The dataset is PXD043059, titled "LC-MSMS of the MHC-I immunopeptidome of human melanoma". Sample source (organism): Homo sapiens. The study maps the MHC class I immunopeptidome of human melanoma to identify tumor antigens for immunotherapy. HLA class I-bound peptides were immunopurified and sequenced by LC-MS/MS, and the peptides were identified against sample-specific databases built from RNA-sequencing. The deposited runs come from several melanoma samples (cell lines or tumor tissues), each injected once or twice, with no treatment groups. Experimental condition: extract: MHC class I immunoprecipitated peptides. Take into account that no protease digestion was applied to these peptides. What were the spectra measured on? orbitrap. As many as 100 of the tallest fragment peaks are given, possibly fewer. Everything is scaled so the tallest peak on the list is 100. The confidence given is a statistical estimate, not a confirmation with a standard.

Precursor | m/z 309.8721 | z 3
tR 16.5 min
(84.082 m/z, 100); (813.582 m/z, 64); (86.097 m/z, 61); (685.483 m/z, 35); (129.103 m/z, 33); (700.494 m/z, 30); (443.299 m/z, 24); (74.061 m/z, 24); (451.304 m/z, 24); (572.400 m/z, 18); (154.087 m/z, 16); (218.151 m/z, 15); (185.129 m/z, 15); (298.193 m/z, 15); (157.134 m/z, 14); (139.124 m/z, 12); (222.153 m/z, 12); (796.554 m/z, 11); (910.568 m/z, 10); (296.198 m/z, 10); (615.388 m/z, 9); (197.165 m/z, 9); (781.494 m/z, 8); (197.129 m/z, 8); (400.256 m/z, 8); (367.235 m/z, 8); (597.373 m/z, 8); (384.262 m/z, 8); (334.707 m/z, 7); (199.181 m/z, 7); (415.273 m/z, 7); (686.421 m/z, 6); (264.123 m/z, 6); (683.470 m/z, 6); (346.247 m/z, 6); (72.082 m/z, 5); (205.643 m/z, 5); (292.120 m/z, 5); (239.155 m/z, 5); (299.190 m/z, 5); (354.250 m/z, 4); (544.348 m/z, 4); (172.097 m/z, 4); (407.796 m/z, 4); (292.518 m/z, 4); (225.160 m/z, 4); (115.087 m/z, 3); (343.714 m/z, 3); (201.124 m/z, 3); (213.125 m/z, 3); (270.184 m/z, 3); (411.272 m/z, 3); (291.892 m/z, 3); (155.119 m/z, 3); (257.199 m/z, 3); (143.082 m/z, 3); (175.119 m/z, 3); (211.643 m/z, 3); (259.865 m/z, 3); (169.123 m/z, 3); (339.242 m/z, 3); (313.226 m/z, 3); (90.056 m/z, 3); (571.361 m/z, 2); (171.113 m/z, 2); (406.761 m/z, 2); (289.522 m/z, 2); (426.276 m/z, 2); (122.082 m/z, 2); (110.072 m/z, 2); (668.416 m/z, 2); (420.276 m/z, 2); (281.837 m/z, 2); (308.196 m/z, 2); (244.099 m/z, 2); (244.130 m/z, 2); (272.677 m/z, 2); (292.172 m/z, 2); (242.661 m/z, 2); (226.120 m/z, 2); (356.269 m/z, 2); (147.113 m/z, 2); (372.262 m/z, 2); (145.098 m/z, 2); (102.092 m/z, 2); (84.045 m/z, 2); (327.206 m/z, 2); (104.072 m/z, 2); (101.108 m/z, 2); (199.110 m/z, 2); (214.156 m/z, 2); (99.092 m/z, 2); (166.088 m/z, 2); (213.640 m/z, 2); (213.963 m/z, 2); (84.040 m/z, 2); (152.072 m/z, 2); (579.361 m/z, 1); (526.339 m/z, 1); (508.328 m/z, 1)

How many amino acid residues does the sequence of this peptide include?
Number of residues: 9.

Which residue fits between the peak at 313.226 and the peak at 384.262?
It works out to 71.036, which fits alanine (A) (residue mass 71.037).

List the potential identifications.
KLAATPKKA
Confidence: high, 99%

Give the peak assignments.
  74.061 T immonium
  84.082 K-NH3 immonium
  86.097 L/I immonium
  90.056 y1
  101.108 a1
  201.124 y2-NH3
  213.640 y4-NH3^2
  218.151 y2
  222.153 y4^2
  225.160 b2-NH3
  226.120 internal AAT-H2O
  244.130 internal AAT
  272.677 y5^2
  296.198 b3-NH3
  299.190 y6-H2O^2
  308.196 y6^2
  313.226 b3
  327.206 internal TPK
  334.707 y7-H2O^2
  343.714 y7^2
  346.247 y3
  354.250 internal PKK
  356.269 a4
  367.235 b4-NH3
  384.262 b4
  400.256 y8^2
  411.272 b8-NH3^2
  426.276 y4-NH3
  443.299 y4
  526.339 y5-H2O
  544.348 y5
  597.373 y6-H2O
  615.388 y6
  668.416 y7-H2O
  686.421 y7
  781.494 y8-H2O